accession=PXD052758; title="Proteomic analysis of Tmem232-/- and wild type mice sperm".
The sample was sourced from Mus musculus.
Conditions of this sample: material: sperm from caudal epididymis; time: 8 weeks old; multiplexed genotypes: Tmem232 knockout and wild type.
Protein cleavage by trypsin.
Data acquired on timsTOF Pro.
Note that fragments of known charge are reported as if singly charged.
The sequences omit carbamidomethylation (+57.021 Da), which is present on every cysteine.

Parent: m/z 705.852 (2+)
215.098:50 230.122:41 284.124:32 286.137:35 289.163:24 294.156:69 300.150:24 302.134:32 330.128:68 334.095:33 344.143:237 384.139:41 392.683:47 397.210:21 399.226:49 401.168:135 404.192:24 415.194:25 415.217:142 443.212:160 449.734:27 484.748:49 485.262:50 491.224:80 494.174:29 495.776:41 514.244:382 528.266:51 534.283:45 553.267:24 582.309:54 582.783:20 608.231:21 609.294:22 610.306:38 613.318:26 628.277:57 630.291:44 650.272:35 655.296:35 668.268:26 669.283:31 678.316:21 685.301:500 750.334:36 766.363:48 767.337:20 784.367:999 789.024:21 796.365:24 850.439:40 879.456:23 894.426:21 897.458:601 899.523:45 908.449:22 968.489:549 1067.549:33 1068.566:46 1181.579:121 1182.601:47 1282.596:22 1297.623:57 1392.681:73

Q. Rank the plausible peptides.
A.
#1 IDDVAIVGHSDNR (confidence 99%)

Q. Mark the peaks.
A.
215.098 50 ?
230.122 41 ?
284.124 32 ?
286.137 35 int(DVA)
289.163 24 y2
294.156 69 int(VGH)
300.150 24 ?
302.134 32 ?
330.128 68 int(DDV)
334.095 33 ?
344.143 237 b3
384.139 41 ?
392.683 47 y7++
397.210 21 ?
399.226 49 int(DVAI)
401.168 135 int(DDVA)
404.192 24 y3
415.194 25 ?
415.217 142 a4
443.212 160 b4
449.734 27 ?
484.748 49 y9++
485.262 50 ?
491.224 80 y4
494.174 29 ?
495.776 41 ?
514.244 382 b5
528.266 51 ?
534.283 45 y10++
553.267 24 ?
582.309 54 ?
582.783 20 y11-H2O++
608.231 21 ?
609.294 22 ?
610.306 38 ?
613.318 26 ?
628.277 57 y5
630.291 44 ?
650.272 35 ?
655.296 35 ?
668.268 26 y6-NH3
669.283 31 ?
678.316 21 ?
685.301 500 y6
750.334 36 ?
766.363 48 y7-H2O
767.337 20 y7-NH3
784.367 999 y7
789.024 21 ?
796.365 24 ?
850.439 40 ?
879.456 23 y8-H2O
894.426 21 ?
897.458 601 y8
899.523 45 ?
908.449 22 ?
968.489 549 y9
1067.549 33 y10
1068.566 46 ?
1181.579 121 ?
1182.601 47 y11
1282.596 22 ?
1297.623 57 y12
1392.681 73 ?

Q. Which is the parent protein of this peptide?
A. Profilin-3 (Pfn3, Q9DAD6), residues 17 to 29.

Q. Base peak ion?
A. The ion observed at m/z 784.367 is y7. It represents the last 7 residues (VGHSDNR), charge 1+.

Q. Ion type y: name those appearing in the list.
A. y2, y3, y4, y5, y6, y7, y8, y9, y10, y11 and y12.

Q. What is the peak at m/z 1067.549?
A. The peak at m/z 1067.549 comes from y10, that is, the last 10 residues (VAIVGHSDNR), charge 1+.